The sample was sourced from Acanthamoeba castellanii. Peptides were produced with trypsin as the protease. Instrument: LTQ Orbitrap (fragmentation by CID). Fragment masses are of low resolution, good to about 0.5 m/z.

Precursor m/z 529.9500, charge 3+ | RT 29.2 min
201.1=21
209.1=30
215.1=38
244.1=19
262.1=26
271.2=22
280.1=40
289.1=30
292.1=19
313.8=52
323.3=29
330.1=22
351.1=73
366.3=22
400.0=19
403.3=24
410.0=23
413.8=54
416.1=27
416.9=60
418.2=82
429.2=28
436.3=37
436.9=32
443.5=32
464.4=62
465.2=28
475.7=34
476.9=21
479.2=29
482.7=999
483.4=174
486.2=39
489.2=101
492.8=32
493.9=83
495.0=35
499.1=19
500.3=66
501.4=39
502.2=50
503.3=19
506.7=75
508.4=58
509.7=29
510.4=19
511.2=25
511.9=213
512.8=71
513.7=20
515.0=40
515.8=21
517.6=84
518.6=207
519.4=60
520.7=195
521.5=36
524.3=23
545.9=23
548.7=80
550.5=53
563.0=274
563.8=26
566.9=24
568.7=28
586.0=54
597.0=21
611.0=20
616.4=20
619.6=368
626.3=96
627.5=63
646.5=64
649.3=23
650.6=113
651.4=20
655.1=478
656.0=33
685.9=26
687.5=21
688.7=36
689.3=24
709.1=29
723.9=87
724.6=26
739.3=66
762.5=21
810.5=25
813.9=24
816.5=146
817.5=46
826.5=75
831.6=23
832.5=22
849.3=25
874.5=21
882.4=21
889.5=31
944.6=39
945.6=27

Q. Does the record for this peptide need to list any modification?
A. No, nothing to report.

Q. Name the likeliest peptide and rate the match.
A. {"AAHAIANLSLHAENR": "99%"}

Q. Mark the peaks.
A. b3 (280.1) | y2 (289.1) | b4 (351.1) | y3 (418.2) | y13^3+ (482.7) | y4 (489.2) | y10^2+ (563.0) | y11^2+ (619.6) | y5 (626.3) | b7 (649.3) | b13^2+ (650.6) | y12^2+ (655.1) | y6 (739.3)

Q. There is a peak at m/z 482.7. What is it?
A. m/z 482.7 is identified as y13^3+, representing the last 13 residues (HAIANLSLHAENR), charge 3+.